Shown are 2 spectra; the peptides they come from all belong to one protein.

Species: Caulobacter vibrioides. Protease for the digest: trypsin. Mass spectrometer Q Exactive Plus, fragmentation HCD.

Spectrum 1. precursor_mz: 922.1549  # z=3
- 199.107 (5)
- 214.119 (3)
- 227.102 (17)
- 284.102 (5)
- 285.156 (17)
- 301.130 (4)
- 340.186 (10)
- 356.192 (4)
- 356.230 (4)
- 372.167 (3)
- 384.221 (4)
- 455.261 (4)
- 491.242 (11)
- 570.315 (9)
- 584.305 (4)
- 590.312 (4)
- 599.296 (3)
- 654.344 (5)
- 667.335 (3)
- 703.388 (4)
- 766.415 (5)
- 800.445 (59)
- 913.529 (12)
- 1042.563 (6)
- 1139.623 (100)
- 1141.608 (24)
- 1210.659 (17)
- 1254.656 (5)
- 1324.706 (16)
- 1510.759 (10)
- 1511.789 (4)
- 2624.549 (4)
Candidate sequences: {"AVGGVAETVTAANIWNAPELPIVGMGAR": "99%"}
Explained peaks: int(PE-CO) = 199.107, int(VGG) = 214.119, int(PE) = 227.102, b4 = 285.156, int(WN) = 301.130, int(PEL) = 340.186, a5 = 356.230, int(WNA) = 372.167, b5 = 384.221, b6 = 455.261, y5 = 491.242, y11++ = 570.315, b7 = 584.305, y6 = 590.312, y13-NH3++ = 654.344, b8-H2O = 667.335, y7 = 703.388, b9-H2O = 766.415, y8 = 800.445, y9 = 913.529, y10 = 1042.563, y11 = 1139.623, y12 = 1210.659, b14 = 1254.656, y13 = 1324.706, y14 = 1510.759

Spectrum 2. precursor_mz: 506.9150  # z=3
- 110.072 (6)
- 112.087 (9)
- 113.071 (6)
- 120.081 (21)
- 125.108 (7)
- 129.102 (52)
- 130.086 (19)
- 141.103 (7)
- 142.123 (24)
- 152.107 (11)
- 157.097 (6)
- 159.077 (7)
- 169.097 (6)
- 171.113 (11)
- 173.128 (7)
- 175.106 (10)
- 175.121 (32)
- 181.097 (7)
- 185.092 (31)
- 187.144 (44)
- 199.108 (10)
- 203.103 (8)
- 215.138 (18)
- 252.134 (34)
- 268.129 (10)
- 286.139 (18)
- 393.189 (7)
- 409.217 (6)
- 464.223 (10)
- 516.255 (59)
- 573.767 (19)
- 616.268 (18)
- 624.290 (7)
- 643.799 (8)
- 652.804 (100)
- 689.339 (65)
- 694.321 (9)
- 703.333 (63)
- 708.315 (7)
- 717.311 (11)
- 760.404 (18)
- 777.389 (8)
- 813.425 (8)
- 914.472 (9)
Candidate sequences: {"LTGTDARDPQSAMR": "99%"}
Explained peaks: R-NH3 immonium = 112.087, int(TG) = 159.077, y1 = 175.121, a2 = 187.144, b2 = 215.138, y4 = 464.223, y9++ = 516.255, y10++ = 573.767, y11++ = 624.290, y12-H2O++ = 643.799, y12++ = 652.804, y6 = 689.339, y13-H2O++ = 694.321, y13++ = 703.333

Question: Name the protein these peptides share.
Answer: pyridoxal kinase (CCNA_00256, A0A0H3C5I0).

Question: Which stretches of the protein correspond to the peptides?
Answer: LTGTDARDPQSAMR (159-172), AVGGVAETVTAANIWNAPELPIVGMGAR (242-269).

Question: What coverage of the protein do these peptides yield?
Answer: 42 of 283 residues covered (15%).